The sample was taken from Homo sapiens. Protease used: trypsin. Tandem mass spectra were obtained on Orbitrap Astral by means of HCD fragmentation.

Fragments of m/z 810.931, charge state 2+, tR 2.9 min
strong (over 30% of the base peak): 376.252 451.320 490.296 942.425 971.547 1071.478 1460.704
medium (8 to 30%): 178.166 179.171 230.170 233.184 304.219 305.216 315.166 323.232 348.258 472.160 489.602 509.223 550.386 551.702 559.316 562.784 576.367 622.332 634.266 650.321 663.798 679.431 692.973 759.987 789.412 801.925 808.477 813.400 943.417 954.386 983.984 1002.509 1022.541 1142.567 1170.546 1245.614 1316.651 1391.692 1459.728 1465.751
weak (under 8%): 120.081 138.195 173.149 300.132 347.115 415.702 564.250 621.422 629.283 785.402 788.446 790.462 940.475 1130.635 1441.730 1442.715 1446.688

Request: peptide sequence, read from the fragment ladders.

The precursor's neutral mass is 1619.847 Da, given m/z 810.931 and charge 2+.

Here is the y series, read from the C-terminus and starting from water plus a proton (19.018):
y1 451.320: +432.302 = K(+304.21)
y2 550.386: +99.066 = V
y3 679.431: +129.045 = E
y4 808.477: +129.046 = E
y5 971.547: +163.070 = Y
y7 1245.614: +274.067 = a gap (could be C(+57.02) + N, in either order)
Between the last y ion and the whole peptide (MH+): 375.24 = A with the terminal +304.21

The b series goes from the N-terminus, and its starting value is a proton (1.007):
b1 376.252: +375.245 = A with the terminal +304.21
b2 490.296: +114.044 = N
b3 650.321: +160.025 = C(+57.02)
b4 813.400: +163.079 = Y
b5 942.425: +129.025 = E
b6 1071.478: +129.053 = E
b7 1170.546: +99.068 = V
Interval from the last b ion to the full peptide (MH+ less H2O): 432.30 = K(+304.21)

So the match is [TMTpro]-ANC[Carbamidomethyl]YEEVK[TMTpro], and its mass works out to 1619.847 Da.

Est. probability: 99%
Fragment annotation:
305.216,tag ion
348.258,a1
376.252,b1
451.320,y1
490.296,b2
550.386,y2
622.332,a3
650.321,b3
679.431,y3
790.462,y4-H2O
801.925,p-H2O++
808.477,y4
813.400,b4
942.425,b5
971.547,y5
1071.478,b6
1170.546,b7
1245.614,y7